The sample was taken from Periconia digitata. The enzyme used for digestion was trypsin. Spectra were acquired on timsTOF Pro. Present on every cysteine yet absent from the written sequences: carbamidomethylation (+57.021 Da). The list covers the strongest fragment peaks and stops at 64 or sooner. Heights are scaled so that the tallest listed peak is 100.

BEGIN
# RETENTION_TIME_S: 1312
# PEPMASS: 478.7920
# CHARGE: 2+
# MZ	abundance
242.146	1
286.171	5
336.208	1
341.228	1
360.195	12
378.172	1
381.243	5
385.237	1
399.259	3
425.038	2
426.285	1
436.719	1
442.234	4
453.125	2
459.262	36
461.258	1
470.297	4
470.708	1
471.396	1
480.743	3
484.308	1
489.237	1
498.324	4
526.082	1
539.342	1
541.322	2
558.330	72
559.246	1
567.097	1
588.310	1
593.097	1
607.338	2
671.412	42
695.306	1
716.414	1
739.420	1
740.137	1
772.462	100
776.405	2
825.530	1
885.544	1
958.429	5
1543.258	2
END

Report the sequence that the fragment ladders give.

Precursor (2+) at m/z 478.7920: neutral mass 955.569 Da.

y series, C-terminal end first, starting from the mass of water plus a proton (19.018):
y? 360.195: +341.177 = unidentified residues
y? 459.262: +99.067 = V
y? 558.330: +99.068 = V
y? 671.412: +113.082 = L/I
y? 772.462: +101.050 = T
y? 885.544: +113.082 = L/I
Gap between the last y ion and the whole peptide (MH+): 71.03 = A

b ladder as read from the N-terminus, with a proton (1.007) as the base:
b? 286.171: +285.164 = a mass that would fit V + W
b? 399.259: +113.088 = L/I
b? 498.324: +99.065 = V

Together the steps give ALTLVV{341.177}, with each open stretch written as its mass. L = Leu or Ile.

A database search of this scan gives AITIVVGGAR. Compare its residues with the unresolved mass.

341.177: GGAR, 341.181 by calculation
Total: 955.581 Da calculated, 955.569 Da from the precursor.

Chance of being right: 99%
Peak annotations:
* 286.171 = b3
* 336.208 = y7^2+
* 360.195 = y4
* 381.243 = b4-18
* 399.259 = b4
* 442.234 = y5-17
* 459.262 = y5
* 498.324 = b5
* 558.330 = y6
* 671.412 = y7
* 772.462 = y8
* 885.544 = y9